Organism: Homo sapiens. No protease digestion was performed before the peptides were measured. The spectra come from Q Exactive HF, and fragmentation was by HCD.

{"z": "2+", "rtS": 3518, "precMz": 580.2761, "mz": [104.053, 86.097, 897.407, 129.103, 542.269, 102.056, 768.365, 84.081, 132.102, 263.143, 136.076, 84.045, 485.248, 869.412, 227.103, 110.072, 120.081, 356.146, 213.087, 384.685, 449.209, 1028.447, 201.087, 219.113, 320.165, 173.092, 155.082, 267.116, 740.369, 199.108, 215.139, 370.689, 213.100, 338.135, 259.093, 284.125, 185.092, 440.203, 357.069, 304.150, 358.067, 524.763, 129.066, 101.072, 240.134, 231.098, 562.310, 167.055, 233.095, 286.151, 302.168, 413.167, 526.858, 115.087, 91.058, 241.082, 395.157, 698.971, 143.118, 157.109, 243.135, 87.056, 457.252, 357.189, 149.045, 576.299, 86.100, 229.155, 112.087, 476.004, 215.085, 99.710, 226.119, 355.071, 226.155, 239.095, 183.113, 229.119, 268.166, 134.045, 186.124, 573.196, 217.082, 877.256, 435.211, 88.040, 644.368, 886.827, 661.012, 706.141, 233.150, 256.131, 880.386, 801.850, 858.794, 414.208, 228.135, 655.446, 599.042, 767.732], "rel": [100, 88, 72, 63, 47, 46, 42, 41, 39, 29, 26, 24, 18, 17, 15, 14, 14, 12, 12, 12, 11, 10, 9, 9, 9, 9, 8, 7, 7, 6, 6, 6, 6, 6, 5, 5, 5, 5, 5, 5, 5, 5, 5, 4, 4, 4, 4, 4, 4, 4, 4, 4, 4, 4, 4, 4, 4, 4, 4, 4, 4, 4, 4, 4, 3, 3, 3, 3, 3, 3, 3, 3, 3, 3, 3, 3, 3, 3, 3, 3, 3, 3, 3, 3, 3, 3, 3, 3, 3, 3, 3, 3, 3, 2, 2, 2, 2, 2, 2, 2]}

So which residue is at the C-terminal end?
L/I, that is, leucine or isoleucine.

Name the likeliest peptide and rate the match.
REAGAGPEEML
Conf.: 99%

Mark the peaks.
- immonium E-H2O, 84.045
- immonium L/I, 86.097
- internal AG-CO, 101.072
- immonium E, 102.056
- immonium M, 104.053
- immonium R-NH3, 112.087
- internal AG, 129.066
- y1, 132.102
- internal GP, 155.082
- internal EA-CO, 173.092
- internal PE-CO, 199.108
- internal EA, 201.087
- internal AGP, 226.119
- internal PE, 227.103
- internal EE-CO, 231.098
- internal EE-H2O, 241.082
- internal EE, 259.093
- y2, 263.143
- internal GPE, 284.125
- b2, 286.151
- b7^2, 320.165
- internal PEE-H2O, 338.135
- internal PEE, 356.146
- b3, 357.189
- b8^2, 384.685
- internal GPEE, 413.167
- b4, 414.208
- b9-H2O^2, 440.203
- b9^2, 449.209
- a5, 457.252
- b5, 485.248
- b6, 542.269
- a8, 740.369
- b8, 768.365
- a9, 869.412
- b9-NH3, 880.386
- b9, 897.407
- b10, 1028.447

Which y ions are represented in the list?
y1 and y2.

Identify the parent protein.
B-cell CLL/lymphoma 9 protein (BCL9, O00512), residues 738 to 748.